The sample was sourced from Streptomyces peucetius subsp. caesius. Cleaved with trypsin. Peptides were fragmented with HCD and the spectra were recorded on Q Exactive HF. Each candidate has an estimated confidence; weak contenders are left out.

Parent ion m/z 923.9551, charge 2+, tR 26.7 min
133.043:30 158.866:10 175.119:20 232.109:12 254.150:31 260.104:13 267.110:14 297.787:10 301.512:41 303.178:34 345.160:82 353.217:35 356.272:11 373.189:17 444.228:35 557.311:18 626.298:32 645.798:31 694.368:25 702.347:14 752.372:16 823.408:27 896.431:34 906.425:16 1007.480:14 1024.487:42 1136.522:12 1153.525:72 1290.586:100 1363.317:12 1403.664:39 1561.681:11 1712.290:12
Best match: ALC[+57.0215]VLHEQGNVGHEQR
Estimated confidence: 0.99
PTMs: carbamidomethylation on C3; Calculated mass: 1845.8904 Da; Precursor mass error: +2.8 ppm; Cleavages seen: 9 of 15; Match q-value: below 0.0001; Protein: Sugar ABC transporter substrate-binding protein (OGH68_30680, A0ABY6IEG4); Organism: Streptomyces peucetius; Precursor neutral mass: 1845.896 Da
Labelled peaks:
175.119: y1
303.178: y2
626.298: y5
896.431: y8
1024.487: y9
1153.525: y10
1290.586: y11
645.798: y11++
1403.664: y12
702.347: y12++
345.160: b3
444.228: b4
557.311: b5
694.368: b6
823.408: b7
1007.480: y9-NH3
1136.522: y10-NH3
232.109: internal-C[+57.0215]V-CO
260.104: internal-C[+57.0215]V
267.110: internal-HE
373.189: internal-LC[+57.0215]V
133.043: imm C(cam)